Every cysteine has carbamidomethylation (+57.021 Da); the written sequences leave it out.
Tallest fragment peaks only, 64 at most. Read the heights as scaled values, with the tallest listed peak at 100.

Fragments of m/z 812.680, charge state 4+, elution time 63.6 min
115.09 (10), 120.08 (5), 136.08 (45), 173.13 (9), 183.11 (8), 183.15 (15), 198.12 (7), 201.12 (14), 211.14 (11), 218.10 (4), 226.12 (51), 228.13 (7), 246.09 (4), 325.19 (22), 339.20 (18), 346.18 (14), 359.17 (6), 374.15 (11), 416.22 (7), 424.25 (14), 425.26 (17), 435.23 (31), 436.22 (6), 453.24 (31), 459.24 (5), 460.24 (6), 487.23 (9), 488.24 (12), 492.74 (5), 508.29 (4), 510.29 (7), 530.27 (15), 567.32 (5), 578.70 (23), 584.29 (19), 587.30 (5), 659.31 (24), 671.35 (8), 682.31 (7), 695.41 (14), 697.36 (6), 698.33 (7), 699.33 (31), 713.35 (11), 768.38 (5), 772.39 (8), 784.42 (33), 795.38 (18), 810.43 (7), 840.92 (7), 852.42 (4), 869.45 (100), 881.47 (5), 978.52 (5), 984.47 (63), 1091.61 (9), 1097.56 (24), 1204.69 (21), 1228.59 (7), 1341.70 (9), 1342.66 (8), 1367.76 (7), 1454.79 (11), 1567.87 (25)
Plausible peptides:
#1 VTYPIIADPNKEIIPQLNMIDPIENGPSR: 90%
Modified residues: none | Formula: C145H235N37O45S | Theoretical neutral mass: 3246.6958 Da
Peak identities:
| m/z | ion |
|---|---|
| 416.22 | y4 |
| 530.27 | y5 |
| 659.31 | y6 |
| 772.39 | y7 |
| 869.45 | y8 |
| 435.23 | y8^2 |
| 984.47 | y9 |
| 492.74 | y9^2 |
| 1097.56 | y10 |
| 1228.59 | y11 |
| 840.92 | y15^2 |
| 201.12 | b2 |
| 1341.70 | b12 |
| 671.35 | b12^2 |
| 1454.79 | b13 |
| 1567.87 | b14 |
| 852.42 | y8-NH3 |
| 183.11 | b2-H2O |
| 346.18 | b3-H2O |
| 173.13 | a2 |
| 183.15 | internal PI-CO |
| 198.12 | internal PQ-CO |
| 211.14 | internal PI |
| 218.10 | internal NM-CO |
| 226.12 | internal PQ |
| 228.13 | internal LN |
| 246.09 | internal NM |
| 339.20 | internal IPQ |
| 359.17 | internal LNM |
| 453.24 | internal PQLN |
| 487.23 | internal QLNM |
| 510.29 | internal PIIAD |
| 584.29 | internal PQLNM |
| 695.41 | internal PNKEII |
| 697.36 | internal PQLNMI |
| 136.08 | imm Y |

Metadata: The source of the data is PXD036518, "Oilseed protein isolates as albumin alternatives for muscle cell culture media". The sample: organism: Brassica napus; material: rapeseed protein isolate; extract: alkaline extraction, acid precipitation, soluble at pH 7.2, ultrafiltration 3 kDa. Digestion was done with trypsin. The measurements used Orbitrap Exploris 480 as the mass spectrometer and HCD for fragmentation.